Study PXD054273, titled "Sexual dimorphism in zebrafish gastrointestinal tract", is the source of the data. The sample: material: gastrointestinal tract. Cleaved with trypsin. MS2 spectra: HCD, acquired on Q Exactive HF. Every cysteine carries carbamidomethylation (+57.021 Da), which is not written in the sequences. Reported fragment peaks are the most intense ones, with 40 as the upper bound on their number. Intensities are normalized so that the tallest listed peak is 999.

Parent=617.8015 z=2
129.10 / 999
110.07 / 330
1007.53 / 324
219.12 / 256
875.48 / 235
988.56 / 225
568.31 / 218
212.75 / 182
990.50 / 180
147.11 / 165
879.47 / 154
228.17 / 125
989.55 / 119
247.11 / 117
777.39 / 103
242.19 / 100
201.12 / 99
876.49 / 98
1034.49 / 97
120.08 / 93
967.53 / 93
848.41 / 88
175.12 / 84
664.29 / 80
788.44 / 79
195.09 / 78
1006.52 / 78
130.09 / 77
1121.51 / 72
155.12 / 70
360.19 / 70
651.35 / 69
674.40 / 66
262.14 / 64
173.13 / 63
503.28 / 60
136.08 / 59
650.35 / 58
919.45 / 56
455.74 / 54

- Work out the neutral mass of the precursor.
  Mass (neutral) 1233.588 Da, computed as (m/z − 1.00728) × 2.

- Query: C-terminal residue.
  The residue is lysine (K).

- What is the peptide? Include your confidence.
  LSDAALDCLEK (prob. 99%)

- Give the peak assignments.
  129.10 [y1-H2O+], 130.09 [y1-NH3+], 147.11 [y1+], 173.13 [a2+], 201.12 [b2+], 664.29 [y5+], 777.39 [y6+], 848.41 [y7+], 919.45 [y8+], 1034.49 [y9+], 1121.51 [y10+]
Apparently also in the isolation window: M[Oxidation]VLSGCAIIVR (2+), giving 175.12 [y1+], 247.11 [b2+], 360.19 [b3+], 788.44 [y7+], 875.48 [y8+], 988.56 [y9+]